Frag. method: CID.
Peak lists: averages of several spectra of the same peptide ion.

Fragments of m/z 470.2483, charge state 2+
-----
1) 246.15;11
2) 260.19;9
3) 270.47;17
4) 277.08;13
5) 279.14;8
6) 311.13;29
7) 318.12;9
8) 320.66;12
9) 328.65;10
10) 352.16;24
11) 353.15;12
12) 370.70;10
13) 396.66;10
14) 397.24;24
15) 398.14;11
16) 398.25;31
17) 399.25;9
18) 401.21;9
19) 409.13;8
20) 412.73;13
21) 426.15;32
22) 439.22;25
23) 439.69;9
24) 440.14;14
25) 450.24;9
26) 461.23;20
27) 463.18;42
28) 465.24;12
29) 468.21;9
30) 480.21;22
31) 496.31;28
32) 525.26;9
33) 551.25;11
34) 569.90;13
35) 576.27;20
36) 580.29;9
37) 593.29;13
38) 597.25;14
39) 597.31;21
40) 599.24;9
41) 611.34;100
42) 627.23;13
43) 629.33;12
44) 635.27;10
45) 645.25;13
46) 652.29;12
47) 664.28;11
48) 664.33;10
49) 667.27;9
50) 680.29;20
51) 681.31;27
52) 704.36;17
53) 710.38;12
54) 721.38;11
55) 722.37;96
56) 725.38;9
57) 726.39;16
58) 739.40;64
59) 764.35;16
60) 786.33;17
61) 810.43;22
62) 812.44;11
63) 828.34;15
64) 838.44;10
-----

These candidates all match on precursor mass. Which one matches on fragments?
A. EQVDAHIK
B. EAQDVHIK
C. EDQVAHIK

The answer is B. Matching the b and y ions to the spectrum gives 4 for A, 7 for B and 4 for C.

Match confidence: 99%
Assigned peaks:
ion	m/z
y2	260.19
b3-H2O	311.13
int. DVH	352.16
int. DVH isotope	353.15
y3	397.24
b4-H2O	426.15
parent-H2O++	461.23
int. DVHI	465.24
int. QDVH	480.21
y4	496.31
y5	611.34
a6	652.29
b6	680.29
y6-H2O	721.38
y6-NH3	722.37
y6	739.40
y7	810.43